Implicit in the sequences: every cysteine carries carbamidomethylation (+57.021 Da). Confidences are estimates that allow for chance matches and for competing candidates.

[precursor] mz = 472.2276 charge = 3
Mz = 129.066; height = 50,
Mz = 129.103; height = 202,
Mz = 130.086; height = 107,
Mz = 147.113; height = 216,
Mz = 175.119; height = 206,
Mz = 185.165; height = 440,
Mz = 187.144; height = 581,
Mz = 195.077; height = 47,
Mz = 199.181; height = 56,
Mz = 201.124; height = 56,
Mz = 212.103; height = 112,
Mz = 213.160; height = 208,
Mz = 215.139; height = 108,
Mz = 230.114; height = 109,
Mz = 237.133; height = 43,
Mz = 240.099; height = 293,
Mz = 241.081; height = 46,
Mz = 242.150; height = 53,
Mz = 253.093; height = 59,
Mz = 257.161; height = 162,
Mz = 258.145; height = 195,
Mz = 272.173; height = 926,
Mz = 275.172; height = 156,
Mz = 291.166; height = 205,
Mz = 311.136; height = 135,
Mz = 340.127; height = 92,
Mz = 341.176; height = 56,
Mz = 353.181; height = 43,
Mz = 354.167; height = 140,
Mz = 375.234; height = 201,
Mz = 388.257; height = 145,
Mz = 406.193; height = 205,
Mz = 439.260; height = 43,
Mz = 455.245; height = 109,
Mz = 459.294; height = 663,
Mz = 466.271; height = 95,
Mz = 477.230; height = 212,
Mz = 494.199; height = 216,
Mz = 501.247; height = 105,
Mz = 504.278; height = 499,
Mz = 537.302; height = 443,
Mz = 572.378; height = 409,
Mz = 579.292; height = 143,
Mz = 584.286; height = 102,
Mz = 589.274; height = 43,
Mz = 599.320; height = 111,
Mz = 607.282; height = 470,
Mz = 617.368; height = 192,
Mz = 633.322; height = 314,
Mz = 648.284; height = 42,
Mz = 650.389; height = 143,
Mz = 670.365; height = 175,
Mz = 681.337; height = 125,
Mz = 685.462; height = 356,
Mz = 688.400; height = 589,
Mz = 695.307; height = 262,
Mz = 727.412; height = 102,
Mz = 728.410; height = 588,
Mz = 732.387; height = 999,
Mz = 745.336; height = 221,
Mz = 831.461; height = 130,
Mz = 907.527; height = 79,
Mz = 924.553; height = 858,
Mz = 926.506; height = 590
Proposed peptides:
1. HDSPGLLSMAN[Deamidated]SGK, 0.90
Formula: C58H95N17O22S; Mass error: +3.6 ppm; Explained intensity: 17%
Explained peaks: 147.113 -> y1, 291.166 -> y3, 406.193 -> y4, 477.230 -> y5, 695.307 -> y7, 253.093 -> b2, 340.127 -> b3, 494.199 -> b5, 607.282 -> b6, 129.103 -> y1-H2O, 130.086 -> y1-NH3, 230.114 -> y5-H2O 2+, 589.274 -> b6-H2O, 579.292 -> a6

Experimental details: Species listed for the study: Spodoptera frugiperda and Trichoplusia ni. Experimental condition: strain: High Five; material: cells; extract: tryptic peptides, high pH reversed-phase prefractionated; method: MaxQuant Andromeda peak list, HCD FTMS. Enzyme used for proteolysis: trypsin. The peak lists were processed by MaxQuant, which moves fragments of known charge to their 1+ m/z.